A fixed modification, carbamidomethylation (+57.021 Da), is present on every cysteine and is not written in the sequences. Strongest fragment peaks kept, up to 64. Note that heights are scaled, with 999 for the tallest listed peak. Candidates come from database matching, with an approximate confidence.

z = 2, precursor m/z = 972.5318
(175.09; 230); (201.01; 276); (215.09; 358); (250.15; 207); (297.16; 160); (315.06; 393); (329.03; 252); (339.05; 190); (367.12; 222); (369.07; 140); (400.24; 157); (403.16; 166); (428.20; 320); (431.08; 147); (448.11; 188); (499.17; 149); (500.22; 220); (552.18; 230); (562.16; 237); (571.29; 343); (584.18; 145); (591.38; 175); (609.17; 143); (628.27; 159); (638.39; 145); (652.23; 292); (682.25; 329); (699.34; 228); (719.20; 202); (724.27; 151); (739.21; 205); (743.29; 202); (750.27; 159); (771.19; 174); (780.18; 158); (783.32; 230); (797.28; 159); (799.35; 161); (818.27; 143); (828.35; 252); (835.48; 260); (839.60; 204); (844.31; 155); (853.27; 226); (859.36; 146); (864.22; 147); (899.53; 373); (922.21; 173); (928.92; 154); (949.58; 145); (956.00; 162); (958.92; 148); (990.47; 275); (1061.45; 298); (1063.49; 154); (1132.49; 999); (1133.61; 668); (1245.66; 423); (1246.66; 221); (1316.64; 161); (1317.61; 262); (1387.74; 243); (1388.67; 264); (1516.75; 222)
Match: AENIEAAIAAYQQALLVR
Estimated confidence: 99%
Modifications: none; Formula: C86H142N24O27; Error: +0.7 ppm; Explained intensity: 43%; Bond coverage: 12 of 17; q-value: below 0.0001; Observed mass: 1943.049 Da; Residues the ladder does not order: A1-E2, Y11-Q13, L15-V17
Peak annotations: 1132.49 = y10+; 1133.61 = y10+ isotope; 1245.66 = y11+; 315.06 = b3+; 571.29 = y5+; 682.25 = b7-NH3+; 428.20 = b4+; 1061.45 = y9+; 201.01 = b2+; 990.47 = y8+; 1388.67 = y13+ isotope; 1387.74 = y13+; 175.09 = y1+; 699.34 = y6+ or b7+; 1516.75 = y14+; 1246.66 = y11+ isotope; 500.22 = y4+; 1316.64 = y12+; 628.27 = b6+; 400.24 = a4+

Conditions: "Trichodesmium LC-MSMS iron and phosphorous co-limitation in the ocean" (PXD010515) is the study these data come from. Sample origin: Trichodesmium erythraeum IMS101. Conditions of this sample: strain: IMS101. Proteins were digested with trypsin. Measured on Orbitrap Fusion. Fragments were measured at unit resolution, so match them within 0.5 m/z.